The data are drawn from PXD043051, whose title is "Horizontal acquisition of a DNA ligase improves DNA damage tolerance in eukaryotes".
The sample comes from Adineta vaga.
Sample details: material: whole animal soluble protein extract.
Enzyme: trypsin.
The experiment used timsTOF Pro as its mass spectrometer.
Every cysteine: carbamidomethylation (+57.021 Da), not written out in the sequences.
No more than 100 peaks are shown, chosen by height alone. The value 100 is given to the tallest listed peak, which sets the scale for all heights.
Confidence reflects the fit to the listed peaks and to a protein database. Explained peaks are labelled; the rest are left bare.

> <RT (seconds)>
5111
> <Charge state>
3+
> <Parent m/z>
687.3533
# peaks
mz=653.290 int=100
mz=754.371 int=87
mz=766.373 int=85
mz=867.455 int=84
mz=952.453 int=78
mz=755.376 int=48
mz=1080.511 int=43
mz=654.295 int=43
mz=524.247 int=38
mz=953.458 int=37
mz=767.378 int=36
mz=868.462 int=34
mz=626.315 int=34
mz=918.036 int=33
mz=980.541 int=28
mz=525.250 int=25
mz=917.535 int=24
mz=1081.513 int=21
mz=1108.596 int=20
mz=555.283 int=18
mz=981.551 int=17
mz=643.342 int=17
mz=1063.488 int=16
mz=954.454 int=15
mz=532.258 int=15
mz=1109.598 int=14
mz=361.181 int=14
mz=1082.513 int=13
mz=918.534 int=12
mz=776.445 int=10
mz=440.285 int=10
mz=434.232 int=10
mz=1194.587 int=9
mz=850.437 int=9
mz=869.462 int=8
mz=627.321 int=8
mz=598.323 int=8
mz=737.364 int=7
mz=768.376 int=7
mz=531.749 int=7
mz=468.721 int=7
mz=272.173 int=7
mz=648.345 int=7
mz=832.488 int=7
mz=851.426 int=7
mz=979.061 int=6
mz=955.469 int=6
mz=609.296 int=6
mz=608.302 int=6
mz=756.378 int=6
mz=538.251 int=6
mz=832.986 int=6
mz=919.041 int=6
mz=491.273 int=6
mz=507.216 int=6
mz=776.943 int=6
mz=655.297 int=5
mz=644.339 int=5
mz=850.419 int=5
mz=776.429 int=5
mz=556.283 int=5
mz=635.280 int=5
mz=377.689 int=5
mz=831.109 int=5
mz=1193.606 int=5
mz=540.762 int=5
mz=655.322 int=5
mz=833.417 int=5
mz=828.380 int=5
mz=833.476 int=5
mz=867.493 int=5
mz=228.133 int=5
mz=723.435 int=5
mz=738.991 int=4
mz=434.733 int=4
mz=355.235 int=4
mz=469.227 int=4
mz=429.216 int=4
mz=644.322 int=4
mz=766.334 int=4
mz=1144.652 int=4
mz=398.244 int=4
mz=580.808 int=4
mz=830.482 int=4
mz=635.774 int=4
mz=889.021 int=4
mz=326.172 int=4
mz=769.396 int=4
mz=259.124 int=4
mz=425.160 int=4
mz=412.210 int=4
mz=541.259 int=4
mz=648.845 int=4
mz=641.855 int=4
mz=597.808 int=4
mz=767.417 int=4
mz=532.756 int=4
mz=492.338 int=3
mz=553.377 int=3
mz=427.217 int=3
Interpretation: no confident match